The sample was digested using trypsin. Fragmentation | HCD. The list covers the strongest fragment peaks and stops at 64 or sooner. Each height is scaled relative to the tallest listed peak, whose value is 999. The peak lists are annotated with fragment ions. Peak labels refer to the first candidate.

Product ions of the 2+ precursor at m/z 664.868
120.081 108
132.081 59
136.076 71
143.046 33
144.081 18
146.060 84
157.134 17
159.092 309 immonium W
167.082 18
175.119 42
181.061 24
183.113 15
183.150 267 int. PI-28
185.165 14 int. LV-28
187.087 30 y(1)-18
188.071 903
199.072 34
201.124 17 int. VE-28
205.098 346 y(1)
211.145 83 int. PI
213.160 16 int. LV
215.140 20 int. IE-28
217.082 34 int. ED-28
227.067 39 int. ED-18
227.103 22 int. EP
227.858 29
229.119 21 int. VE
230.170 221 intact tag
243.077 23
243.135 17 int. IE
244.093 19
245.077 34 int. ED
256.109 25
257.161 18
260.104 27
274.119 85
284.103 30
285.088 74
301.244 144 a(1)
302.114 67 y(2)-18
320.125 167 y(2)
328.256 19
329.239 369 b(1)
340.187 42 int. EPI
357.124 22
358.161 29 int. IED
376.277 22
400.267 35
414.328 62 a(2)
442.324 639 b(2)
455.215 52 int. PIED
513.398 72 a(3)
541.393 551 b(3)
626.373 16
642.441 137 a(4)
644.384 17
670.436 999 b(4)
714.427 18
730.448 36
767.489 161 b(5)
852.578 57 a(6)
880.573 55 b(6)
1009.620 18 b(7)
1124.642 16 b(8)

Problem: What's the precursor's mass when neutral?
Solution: M = (m/z − 1.00728) × 2 = 1327.721 Da.

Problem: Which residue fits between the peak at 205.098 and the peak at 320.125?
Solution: Gap of 115.027 observed, consistent with residue mass 115.027 for aspartate (D).

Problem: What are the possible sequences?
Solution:
  [TMT6plex]-VLVEPIEDW 0.99

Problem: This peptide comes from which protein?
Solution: Large ribosomal subunit protein uL24m (mRpL24, Q9VMY1), residues 74 to 82.